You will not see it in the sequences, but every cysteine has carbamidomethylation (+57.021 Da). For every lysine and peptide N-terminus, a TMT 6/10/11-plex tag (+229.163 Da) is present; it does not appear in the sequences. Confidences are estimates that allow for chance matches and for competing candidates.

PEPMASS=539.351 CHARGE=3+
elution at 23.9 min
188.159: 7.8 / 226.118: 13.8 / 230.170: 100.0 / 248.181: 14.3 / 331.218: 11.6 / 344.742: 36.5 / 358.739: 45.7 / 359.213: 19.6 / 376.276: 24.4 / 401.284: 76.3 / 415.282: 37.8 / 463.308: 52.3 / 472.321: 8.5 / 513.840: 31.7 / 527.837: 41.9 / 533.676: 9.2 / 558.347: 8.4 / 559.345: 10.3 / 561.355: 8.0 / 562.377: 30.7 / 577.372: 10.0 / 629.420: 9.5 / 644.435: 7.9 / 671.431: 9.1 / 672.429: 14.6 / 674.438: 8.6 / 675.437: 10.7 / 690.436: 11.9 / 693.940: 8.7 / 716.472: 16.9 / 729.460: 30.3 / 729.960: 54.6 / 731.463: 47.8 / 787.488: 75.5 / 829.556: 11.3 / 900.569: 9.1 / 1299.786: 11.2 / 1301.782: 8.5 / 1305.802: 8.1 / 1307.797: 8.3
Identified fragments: 226.118 [PQ internal]; 230.170 [tag ion]; 331.218 [a1]; 358.739 [b2++]; 359.213 [b1]; 376.276 [y1]; 415.282 [b3++]; 463.308 [y2]; 527.837 [b5++]; 533.676 [precursor-NH3+++]; 562.377 [y3]; 577.372 [b6++]; 629.420 [y7++]; 672.429 [y4-H2O]; 690.436 [y4]; 716.472 [b2]; 787.488 [y5]; 829.556 [b3]; 900.569 [y6]
Ranked matches:
1. EKLPQVSK, probability 0.99
PTMs: only the fixed ones
Formula: C65[13C]12H133N14[15N]3O19
Calculated monoisotopic mass: 1615.0277 Da
Cleavages seen: 7 of 7
Protein: Actin-like protein 6B (Actl6b, P86173)
Location: 238-245
Taxon: Rattus norvegicus
Order not fixed by the main ion series: none

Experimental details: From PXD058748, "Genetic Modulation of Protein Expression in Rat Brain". Organism: Rattus norvegicus. Experimental condition: material: whole brain. Enzymatic digestion was performed using trypsin. Peptides were fragmented with HCD and the spectra were recorded on Orbitrap Fusion.